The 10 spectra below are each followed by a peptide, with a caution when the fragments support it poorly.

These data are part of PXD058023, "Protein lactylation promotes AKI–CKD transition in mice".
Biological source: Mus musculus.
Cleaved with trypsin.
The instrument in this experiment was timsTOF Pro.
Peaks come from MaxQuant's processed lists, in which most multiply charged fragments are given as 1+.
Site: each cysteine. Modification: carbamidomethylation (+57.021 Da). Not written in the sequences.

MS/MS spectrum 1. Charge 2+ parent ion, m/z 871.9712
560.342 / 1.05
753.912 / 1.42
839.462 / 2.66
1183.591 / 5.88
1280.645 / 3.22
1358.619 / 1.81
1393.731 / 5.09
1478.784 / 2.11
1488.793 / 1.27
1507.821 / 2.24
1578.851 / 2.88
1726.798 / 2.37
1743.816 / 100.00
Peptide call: HTSSLK[hydroxyisobutyryl]VTNEPILAF
Conf.: tentative
Explained peaks: 560.342 [y5] | 839.462 [b7] | 1183.591 [b10] | 1280.645 [b11] | 1393.731 [b12] | 753.912 [b13++] | 1488.793 [b13-H2O]

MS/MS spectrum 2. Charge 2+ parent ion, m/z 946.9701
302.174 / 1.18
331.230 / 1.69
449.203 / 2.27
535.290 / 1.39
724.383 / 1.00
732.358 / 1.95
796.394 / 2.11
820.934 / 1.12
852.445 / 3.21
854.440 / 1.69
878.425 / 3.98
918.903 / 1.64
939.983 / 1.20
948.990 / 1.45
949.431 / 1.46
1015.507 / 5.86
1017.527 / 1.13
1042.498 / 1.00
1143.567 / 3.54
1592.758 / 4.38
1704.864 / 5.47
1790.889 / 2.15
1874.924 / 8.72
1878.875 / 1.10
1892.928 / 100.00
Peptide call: TSIM[Oxidation]SK[hydroxyisobutyryl]QYGSETFLAK
Conf.: tentative
Explained peaks: 331.230 [y3] | 852.445 [y8] | 1015.507 [y9] | 1143.567 [y10] | 796.394 [y13++] | 1704.864 [y14] | 302.174 [b3] | 449.203 [b4] | 878.425 [b7] | 732.358 [b6-H2O] | 1892.928 [parent]

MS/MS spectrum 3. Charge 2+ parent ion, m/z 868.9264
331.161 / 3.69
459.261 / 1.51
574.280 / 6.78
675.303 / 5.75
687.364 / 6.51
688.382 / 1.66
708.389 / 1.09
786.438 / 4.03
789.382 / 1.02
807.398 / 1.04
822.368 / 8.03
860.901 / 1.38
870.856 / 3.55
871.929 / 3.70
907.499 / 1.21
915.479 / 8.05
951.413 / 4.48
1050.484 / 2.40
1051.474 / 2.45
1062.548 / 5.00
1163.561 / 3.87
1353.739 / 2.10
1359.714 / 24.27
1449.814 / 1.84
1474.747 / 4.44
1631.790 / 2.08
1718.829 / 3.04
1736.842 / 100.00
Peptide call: FDDPK[Lactyl]FEVIDKPQS
Conf.: fairly confident
Explained peaks: 331.161 [y3] | 459.261 [y4] | 574.280 [y5] | 687.364 [y6] | 786.438 [y7] | 915.479 [y8] | 1062.548 [y9] | 1359.714 [y11] | 1474.747 [y12] | 675.303 [b5] | 822.368 [b6] | 951.413 [b7] | 1050.484 [b8] | 1163.561 [b9] | 1631.790 [b13] | 807.398 [b13-H2O++] | 1736.842 [parent]

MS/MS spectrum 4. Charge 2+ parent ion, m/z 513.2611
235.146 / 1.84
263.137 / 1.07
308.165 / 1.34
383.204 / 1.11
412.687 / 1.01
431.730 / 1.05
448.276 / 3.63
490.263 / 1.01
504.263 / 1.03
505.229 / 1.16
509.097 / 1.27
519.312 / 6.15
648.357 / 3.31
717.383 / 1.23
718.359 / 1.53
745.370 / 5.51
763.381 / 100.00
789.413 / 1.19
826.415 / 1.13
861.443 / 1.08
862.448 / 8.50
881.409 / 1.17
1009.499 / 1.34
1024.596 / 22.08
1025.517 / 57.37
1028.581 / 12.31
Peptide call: YVDEASK[hydroxyisobutyryl]K
Conf.: leaning
Also possible: YVDEASKK[hydroxyisobutyryl] (doubtful)
Localization is not certain.
Explained peaks, assuming the first: 448.276 [y3] | 519.312 [y4] | 648.357 [y5] | 763.381 [y6] | 862.448 [y7] | 431.730 [y7++] | 263.137 [b2] | 745.370 [y6-H2O] | 235.146 [a2] | 1025.517 [parent]

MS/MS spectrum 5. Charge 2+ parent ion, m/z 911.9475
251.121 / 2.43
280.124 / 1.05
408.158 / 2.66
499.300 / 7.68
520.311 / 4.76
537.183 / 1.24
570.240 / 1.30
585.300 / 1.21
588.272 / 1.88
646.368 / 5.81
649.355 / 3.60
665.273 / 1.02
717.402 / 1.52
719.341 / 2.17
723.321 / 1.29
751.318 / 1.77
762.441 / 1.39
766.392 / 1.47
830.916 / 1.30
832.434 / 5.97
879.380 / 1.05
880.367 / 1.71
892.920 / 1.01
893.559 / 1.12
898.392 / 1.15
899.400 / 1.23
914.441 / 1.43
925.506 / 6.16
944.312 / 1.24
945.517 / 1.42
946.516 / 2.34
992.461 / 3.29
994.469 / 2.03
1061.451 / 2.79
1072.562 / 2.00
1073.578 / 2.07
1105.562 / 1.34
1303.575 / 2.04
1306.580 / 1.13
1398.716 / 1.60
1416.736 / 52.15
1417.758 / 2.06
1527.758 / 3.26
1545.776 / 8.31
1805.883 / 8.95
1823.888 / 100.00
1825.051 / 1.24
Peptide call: YEEDK[hydroxyisobutyryl]FYLEPYLK
Conf.: tentative
Explained peaks: 520.311 [y4] | 649.355 [y5] | 762.441 [y6] | 925.506 [y7] | 1072.562 [y8] | 537.183 [b4] | 751.318 [b5] | 898.392 [b6] | 1061.451 [b7] | 1303.575 [b9] | 880.367 [b6-H2O] | 723.321 [a5] | 899.400 [b6 isotope]

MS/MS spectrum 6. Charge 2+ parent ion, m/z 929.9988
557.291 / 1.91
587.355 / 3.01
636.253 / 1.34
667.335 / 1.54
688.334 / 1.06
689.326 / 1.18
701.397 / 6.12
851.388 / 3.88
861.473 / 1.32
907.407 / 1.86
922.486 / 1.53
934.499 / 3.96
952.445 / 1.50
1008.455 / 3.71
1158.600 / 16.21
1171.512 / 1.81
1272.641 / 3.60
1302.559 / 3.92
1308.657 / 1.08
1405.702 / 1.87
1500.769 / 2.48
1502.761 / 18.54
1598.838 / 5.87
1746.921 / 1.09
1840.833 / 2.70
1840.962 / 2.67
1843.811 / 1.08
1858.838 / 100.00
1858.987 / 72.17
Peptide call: IFVGGLNPEATEEK[hydroxyisobutyryl]IR
Conf.: doubtful
Explained peaks: 861.473 [y6] | 1158.600 [y9] | 1272.641 [y10] | 1598.838 [y14] | 587.355 [b6] | 701.397 [b7] | 1858.987 [parent]

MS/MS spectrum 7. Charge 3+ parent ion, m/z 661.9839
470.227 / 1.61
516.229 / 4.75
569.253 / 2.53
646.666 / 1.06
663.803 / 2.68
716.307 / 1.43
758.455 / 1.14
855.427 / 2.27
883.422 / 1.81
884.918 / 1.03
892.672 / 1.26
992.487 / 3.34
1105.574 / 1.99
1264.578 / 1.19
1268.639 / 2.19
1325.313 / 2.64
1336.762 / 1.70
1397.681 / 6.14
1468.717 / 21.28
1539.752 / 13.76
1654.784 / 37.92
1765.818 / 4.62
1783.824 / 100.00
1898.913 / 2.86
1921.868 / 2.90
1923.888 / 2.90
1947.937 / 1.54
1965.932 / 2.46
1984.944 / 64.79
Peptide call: SLEDAAEYIHK[hydroxyisobutyryl]AEHER
Conf.: fairly confident
Explained peaks: 855.427 [y6] | 992.487 [y7] | 1105.574 [y8] | 1268.639 [y9] | 1397.681 [y10] | 1468.717 [y11] | 1539.752 [y12] | 1654.784 [y13] | 1783.824 [y14] | 516.229 [b5] | 716.307 [b7] | 1765.818 [y14-H2O] | 569.253 [b6-H2O]

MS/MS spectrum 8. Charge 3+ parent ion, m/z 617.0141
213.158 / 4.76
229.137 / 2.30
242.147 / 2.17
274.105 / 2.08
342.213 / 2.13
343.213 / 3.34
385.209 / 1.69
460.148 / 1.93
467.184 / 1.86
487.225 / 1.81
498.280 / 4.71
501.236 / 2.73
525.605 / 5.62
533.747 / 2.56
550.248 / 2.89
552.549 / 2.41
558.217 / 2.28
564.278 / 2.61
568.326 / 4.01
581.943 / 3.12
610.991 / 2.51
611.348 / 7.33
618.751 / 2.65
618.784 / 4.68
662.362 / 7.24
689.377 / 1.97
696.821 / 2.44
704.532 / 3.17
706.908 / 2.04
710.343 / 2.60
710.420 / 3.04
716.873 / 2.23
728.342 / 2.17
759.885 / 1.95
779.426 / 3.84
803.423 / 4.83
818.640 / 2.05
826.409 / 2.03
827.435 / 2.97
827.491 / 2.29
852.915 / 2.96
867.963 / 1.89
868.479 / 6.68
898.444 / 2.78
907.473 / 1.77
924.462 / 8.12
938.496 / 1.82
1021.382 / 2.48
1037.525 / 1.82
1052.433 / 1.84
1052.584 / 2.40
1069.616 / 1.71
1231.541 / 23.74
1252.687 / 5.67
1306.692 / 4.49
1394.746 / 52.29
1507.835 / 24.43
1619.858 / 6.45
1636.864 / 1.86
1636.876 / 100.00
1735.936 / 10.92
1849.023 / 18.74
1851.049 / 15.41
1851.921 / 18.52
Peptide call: LVEIAAK[Lactyl]NLQAQVSHR
Conf.: tentative
Explained peaks: 498.280 [y4] | 1252.687 [y10] | 662.362 [y11++] | 1394.746 [y12] | 1507.835 [y13] | 1636.876 [y14] | 1735.936 [y15] | 868.479 [y15++] | 213.158 [b2] | 1306.692 [y11-NH3] | 689.377 [y12-NH3++] | 1619.858 [y14-NH3] | 568.326 [b10-NH3++] | 611.348 [parent-NH3+++] | 1849.023 [parent] | 385.209 [internal EIAA]

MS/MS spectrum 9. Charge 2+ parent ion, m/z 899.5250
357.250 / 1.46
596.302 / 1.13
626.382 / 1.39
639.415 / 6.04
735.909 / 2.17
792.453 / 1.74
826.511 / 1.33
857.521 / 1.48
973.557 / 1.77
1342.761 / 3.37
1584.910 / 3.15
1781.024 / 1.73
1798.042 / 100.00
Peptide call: LTIQGLK[Lactyl]DFAPGKPLK
Conf.: tentative
Explained peaks: 357.250 [y3] | 639.415 [y6] | 857.521 [y8] | 1342.761 [y12] | 735.909 [y13++] | 792.453 [y14++] | 626.382 [b6] | 826.511 [b7] | 1798.042 [parent]

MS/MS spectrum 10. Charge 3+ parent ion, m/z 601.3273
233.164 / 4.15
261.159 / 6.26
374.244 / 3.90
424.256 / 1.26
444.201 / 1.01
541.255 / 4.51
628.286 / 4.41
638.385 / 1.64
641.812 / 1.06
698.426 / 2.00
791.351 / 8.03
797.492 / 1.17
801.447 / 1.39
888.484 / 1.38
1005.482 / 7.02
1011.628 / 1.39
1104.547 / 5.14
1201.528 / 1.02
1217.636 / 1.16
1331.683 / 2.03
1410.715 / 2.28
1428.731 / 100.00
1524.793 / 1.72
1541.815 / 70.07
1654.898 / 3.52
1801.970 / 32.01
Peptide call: FIIPNIVK[hydroxyisobutyryl]YSPHCK
Conf.: fairly confident
Explained peaks: 444.201 [y3] | 541.255 [y4] | 628.286 [y5] | 791.351 [y6] | 1005.482 [y7] | 1104.547 [y8] | 1217.636 [y9] | 1331.683 [y10] | 1428.731 [y11] | 1541.815 [y12] | 1654.898 [y13] | 261.159 [b2] | 374.244 [b3] | 698.426 [b6] | 797.492 [b7] | 1011.628 [b8] | 1410.715 [y11-H2O] | 1524.793 [y12-NH3] | 233.164 [a2] | 1801.970 [parent] | 424.256 [internal PNIV] | 638.385 [internal PNIVK[hydroxyisobutyryl]] | 801.447 [internal PNIVK[hydroxyisobutyryl]Y]